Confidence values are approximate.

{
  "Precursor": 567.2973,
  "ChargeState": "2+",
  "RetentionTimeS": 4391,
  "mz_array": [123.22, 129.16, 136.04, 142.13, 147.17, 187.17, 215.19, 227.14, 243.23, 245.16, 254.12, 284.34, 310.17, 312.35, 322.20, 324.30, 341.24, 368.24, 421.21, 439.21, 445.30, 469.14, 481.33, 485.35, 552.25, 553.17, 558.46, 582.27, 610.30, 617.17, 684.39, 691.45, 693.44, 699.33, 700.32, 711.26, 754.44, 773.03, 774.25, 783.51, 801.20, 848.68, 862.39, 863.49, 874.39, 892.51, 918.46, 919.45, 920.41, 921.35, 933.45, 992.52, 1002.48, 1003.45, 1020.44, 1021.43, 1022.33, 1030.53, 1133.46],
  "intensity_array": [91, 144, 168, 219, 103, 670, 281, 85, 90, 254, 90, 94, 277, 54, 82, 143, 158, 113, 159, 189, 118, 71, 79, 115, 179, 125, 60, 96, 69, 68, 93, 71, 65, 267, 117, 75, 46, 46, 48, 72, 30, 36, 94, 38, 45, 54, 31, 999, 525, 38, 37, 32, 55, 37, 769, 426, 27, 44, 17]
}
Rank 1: ITGYFIEYK [0.99]
Modifications: none | Mass error: -0.4 ppm | Share of listed intensity explained: 68% | Cleavages seen: 8 of 8 | Source protein: Titin isoform X1 (ttn.1, A0AC58GHJ4) | Organism: Danio rerio | Neutral mass: 1132.580 Da | Stretches of unproven order: none
Annotated peaks: y1-H2O 129.16; imm. Y 136.04; y1 147.17; a2 187.17; b2 215.19; b3-H2O 254.12; y2 310.17; y5-H2O^2 341.24; y3-H2O 421.21; y3 439.21; y4 552.25; precursor-H2O^2 558.46; b5 582.27; y5 699.33; y5 M+1 700.32; y6 862.39; y6 M+1 863.49; y7 919.45; y7 M+1 920.41; y8-H2O 1002.48; y8 1020.44; y8 M+1 1021.43

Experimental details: Sample species: Danio rerio. Sample details: material: extracellular vesicles. Digestion enzyme: trypsin. Peptides were fragmented with HCD and the spectra were recorded on LTQ Orbitrap. Low-resolution MS/MS; allow 0.5 m/z on fragment masses.